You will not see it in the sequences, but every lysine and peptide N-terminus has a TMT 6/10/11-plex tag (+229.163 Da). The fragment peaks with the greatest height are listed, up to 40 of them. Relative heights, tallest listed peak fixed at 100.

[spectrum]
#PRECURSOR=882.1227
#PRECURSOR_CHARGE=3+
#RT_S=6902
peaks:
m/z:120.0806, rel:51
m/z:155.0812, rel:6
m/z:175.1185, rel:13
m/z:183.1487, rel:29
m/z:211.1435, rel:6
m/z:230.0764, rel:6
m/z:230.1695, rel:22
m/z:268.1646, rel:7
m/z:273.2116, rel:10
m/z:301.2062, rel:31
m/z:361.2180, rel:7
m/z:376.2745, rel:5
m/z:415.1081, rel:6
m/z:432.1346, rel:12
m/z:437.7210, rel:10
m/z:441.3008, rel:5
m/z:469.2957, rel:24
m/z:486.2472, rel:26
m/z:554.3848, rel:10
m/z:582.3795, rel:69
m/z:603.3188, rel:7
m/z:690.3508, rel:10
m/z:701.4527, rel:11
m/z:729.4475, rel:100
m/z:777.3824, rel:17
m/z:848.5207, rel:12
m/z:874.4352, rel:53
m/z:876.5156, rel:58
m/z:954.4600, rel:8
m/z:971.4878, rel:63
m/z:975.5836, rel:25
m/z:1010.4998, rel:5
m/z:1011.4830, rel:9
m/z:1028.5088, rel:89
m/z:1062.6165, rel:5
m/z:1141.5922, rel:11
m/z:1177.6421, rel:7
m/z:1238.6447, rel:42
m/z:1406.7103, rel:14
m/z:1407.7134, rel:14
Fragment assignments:
175.1185,y1 +R
361.2180,y3 +SV
603.3188,y5 +NQ
690.3508,y6 +S
777.3824,y7 +S
874.4352,y8 +P
437.7210,y8 2+
971.4878,y9 +P
486.2472,y9 2+
1028.5088,y10 +G
1141.5922,y11 +I
1238.6447,y12 +P
301.2062,b1 +A
469.2957,b3 +PA
582.3795,b4 +L
729.4475,b5 +F
876.5156,b6 +F
975.5836,b7 +V
1062.6165,b8 +S
1177.6421,b9 +D
1406.7103,b11 +ND
954.4600,y9-NH3
1010.4998,y10-H2O
1011.4830,y10-NH3
273.2116,a1
441.3008,a3
554.3848,a4
701.4527,a5
848.5207,a6
155.0812,int GP
183.1487,int PI-CO
211.1435,int PI
230.0764,int DN
268.1646,int PIG
432.1346,int SDND
120.0806,immonium F
230.1695,tag ion
1407.7134,b11 isotope
Interpretation: APALFFVSDNDPIGPPSSNQSVR (confidence 99%)
Mods: only the fixed ones
Elemental formula: C115[13C]4H183N30[15N]O37
Monoisotopic mass: 2643.3496 Da
Intensity explained: 99%
Backbone bonds with an ion: 18 of 22
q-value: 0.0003
Source protein: LD15586p (l(2)k09913, Q7K274)
Position in protein: 311-333
Residues the ladder does not order: P2-A3, N10-D11, N19-Q20, S21-V22

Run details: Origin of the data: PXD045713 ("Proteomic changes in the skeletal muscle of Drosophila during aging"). The sample under study is from Drosophila melanogaster. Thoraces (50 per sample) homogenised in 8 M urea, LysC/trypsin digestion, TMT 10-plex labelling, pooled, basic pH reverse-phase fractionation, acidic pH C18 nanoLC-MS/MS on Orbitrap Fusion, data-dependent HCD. The sample: run type: fraction series; strain: w1118; material: thorax (skeletal muscle), male; mixed conditions: age 1 week and 8 weeks; fraction: 3. Protein cleavage by trypsin. Instrument used: Orbitrap Fusion. Fragmentation used: HCD.